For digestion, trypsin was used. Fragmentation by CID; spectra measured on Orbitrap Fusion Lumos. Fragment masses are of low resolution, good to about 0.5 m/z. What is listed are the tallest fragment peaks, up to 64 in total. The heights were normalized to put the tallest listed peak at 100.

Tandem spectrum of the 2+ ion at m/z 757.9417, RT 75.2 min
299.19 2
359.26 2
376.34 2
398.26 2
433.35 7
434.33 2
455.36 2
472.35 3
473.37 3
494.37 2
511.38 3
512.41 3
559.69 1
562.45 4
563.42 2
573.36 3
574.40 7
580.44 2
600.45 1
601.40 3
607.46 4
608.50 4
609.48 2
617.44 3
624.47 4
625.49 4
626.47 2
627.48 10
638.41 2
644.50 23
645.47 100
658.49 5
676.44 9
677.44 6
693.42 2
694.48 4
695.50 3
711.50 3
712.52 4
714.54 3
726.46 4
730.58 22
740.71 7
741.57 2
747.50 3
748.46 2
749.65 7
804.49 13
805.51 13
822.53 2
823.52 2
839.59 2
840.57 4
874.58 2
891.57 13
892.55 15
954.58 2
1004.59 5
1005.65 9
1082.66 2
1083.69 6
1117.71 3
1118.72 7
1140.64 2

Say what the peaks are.
376.34 [y(1)], 433.35 [y(2)], 562.45 [y(3)], 676.44 [y(4)], 747.50 [y(5)], 804.49 [y(6)], 891.57 [y(7)], 1004.59 [y(8)], 1117.71 [y(9)], 299.19 [b(3)], 398.26 [b(4)], 511.38 [b(5)], 624.47 [b(6)], 711.50 [b(7)], 839.59 [b(9)], 1082.66 [b(11)], 359.26 [y(1)-NH3], 658.49 [y(4)-H2O], 730.58 [y(5)-NH3], 494.37 [b(5)-NH3], 607.46 [b(6)-NH3], 694.48 [b(7)-NH3], 822.53 [b(9)-NH3], 434.33 [y(2) isotope]

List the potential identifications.
ANLVLLSGANEGK[TMT6plex]
Assignment confidence: confident, 99%
Alternative assignments: nothing close